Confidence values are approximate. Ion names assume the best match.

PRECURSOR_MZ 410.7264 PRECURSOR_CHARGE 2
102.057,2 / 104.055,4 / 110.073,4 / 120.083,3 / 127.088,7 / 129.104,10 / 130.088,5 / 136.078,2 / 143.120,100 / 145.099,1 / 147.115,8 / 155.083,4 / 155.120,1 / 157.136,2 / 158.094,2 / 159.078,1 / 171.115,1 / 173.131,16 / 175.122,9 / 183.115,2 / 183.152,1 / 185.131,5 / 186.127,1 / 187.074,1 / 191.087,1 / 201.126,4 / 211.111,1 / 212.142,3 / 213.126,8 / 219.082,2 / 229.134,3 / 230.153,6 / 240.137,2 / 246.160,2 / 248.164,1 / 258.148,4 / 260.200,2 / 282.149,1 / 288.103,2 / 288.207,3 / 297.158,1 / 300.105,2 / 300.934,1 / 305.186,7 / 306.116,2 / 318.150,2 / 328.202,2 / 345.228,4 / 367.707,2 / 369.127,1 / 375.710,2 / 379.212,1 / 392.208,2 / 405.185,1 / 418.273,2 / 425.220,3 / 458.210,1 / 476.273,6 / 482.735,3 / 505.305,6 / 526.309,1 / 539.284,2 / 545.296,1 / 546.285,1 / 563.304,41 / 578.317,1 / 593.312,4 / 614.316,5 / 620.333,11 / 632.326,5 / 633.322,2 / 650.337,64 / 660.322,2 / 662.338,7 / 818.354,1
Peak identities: 175.122: y1 +R; 246.160: y2 +A; 345.228: y3 +V; 476.273: y4 +M; 563.304: y5 +S; 650.337: y6 +S; 171.115: b1 +(+57.02)-I; 258.148: b2 +S; 158.094: y1-NH3; 229.134: y2-NH3; 328.202: y3-NH3; 545.296: y5-H2O; 546.285: y5-NH3; 632.326: y6-H2O; 240.137: b2-H2O; 458.210: b4-H2O; 143.120: a1; 230.153: a2; 191.087: int. SM-CO; 219.082: int. SM; 288.103: int. SSM-H2O; 306.116: int. SSM; 318.150: int. SMV; 405.185: int. SSMV; 104.055: immonium M
Top hit: (+57.02)-ISSMVAR
Estimated probability: 80%
Other candidates: anything else (20%)
Neutral mass: 819.438 Da

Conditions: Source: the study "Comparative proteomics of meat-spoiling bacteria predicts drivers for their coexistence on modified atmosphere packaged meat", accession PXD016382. Conditions of this sample: material: bacterial cells; medium: meat simulation medium; time: exponential growth phase. The peptides come from proteins digested with trypsin. The fragmentation method was HCD, and the measurements were made on Q Exactive HF-X.